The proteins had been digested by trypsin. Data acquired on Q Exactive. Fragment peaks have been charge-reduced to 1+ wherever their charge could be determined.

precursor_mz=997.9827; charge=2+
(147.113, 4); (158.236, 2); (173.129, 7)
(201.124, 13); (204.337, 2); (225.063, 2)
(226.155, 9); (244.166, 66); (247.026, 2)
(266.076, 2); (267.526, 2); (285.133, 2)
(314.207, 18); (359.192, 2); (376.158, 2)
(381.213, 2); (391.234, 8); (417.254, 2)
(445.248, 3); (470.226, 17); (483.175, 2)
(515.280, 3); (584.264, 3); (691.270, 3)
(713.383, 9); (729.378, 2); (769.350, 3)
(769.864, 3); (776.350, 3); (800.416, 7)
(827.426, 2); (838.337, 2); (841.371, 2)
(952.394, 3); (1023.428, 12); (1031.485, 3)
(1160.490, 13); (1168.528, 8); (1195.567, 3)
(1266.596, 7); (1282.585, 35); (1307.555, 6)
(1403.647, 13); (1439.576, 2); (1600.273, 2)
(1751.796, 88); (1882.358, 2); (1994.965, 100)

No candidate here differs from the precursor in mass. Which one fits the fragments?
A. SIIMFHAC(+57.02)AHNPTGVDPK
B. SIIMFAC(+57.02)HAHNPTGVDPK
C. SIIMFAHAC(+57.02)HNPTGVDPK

Choice A, SIIMFHAC(+57.02)AHNPTGVDPK.

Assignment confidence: 99%
Peak assignments: 147.113 is y1, 173.129 is a2, 201.124 is b2, 226.155 is y2-H2O, 244.166 is y2, 285.133 is internal-FH, 314.207 is b3, 359.192 is y3, 417.254 is a4, 445.248 is b4, 470.226 is internal-PTGVD, 483.175 is internal-C(+57.02)AHN, 515.280 is y5, 713.383 is y7, 729.378 is b6, 769.350 is b14 2+, 800.416 is b7, 827.426 is y8, 841.371 is y15 2+, 1031.485 is b9, 1168.528 is b10, 1195.567 is y11, 1266.596 is y12, 1282.585 is b11, 1403.647 is y13, 1751.796 is b16, 1994.965 is parent